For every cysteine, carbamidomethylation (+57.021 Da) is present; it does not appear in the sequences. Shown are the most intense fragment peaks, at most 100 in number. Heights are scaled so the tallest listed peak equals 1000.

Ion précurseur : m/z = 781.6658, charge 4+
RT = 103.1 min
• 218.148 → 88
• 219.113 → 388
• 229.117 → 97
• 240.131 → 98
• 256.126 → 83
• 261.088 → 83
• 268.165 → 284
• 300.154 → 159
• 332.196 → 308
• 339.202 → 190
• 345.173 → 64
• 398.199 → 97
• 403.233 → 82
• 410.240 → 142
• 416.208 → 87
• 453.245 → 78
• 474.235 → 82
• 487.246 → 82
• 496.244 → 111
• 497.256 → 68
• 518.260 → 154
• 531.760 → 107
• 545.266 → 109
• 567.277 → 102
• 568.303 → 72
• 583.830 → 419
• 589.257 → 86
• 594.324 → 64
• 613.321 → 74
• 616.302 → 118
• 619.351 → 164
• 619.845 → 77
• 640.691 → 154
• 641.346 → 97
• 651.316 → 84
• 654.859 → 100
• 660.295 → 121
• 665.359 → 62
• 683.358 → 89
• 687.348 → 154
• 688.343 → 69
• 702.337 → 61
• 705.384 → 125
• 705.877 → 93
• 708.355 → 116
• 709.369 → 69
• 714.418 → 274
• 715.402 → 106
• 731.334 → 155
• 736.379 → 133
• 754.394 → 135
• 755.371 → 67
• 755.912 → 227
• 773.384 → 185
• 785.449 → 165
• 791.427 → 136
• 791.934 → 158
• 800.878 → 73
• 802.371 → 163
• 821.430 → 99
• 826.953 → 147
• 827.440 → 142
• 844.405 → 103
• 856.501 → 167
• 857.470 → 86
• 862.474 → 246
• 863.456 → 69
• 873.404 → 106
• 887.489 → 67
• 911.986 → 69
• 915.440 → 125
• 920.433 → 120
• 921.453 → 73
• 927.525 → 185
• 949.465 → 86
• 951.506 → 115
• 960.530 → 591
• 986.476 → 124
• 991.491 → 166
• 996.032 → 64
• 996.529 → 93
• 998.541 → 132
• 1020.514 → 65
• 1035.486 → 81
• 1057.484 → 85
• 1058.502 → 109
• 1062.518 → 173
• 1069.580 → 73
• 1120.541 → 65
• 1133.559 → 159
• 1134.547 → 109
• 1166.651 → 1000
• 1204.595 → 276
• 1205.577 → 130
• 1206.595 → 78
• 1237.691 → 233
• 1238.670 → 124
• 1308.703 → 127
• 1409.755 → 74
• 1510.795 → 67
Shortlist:
1. AFLADPSAFAAAAPVAAATTAAPAAAAAPAKAEAK - very high
Chemical formula: C141H223N37O43; Theoretical neutral mass: 3122.6400 Da; Backbone bonds with an ion: 24 of 34; Stretches of unproven order: A1-F2, P6-S7, F9-A10, P14-V15, P29-E33, A34-K35
Fragment matches: 1166.651 [y13] | 960.530 [y22^2+] | 583.830 [y13^2+] | 219.113 [b2] | 332.196 [b3] | 268.165 [internal APV] | 1204.595 [b13] | 714.418 [y7] | 862.474 [y20^2+] | 1237.691 [y14] | 755.912 [y17^2+] | 339.202 [internal AAPV] | 927.525 [y10] | 773.384 [b8] | 1062.518 [b11] | 856.501 [y9] | 991.491 [b10] | 785.449 [y8] | 619.351 [y14^2+] | 1133.559 [b12] | 300.154 [internal LAD] | 791.934 [y18^2+ iso1] | 518.260 [b5] | 640.691 [y22^3+] | 826.953 [y19^2+] | 410.240 [internal PVAAA] | 791.427 [y18^2+] | 1308.703 [y15] | 705.384 [y16^2+] | 654.859 [y15^2+] | 240.131 [internal AAP] | 996.529 [y23^2+ iso1] | 218.148 [y2] | 256.126 [internal PSA] | 474.235 [internal PSAFA] | 403.233 [b4] | 453.245 [internal PAAAAA] | 1409.755 [y16] | 1069.580 [y12] | 755.371 [b8-H2O] | 1510.795 [y17] | 996.032 [y23^2+] | 702.337 [b7]

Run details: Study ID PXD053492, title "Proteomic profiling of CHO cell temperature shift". The sample was taken from Cricetulus griseus. Enzymatic digestion was performed using trypsin. The mass spectrometer used was Orbitrap Eclipse, with HCD as the fragmentation method.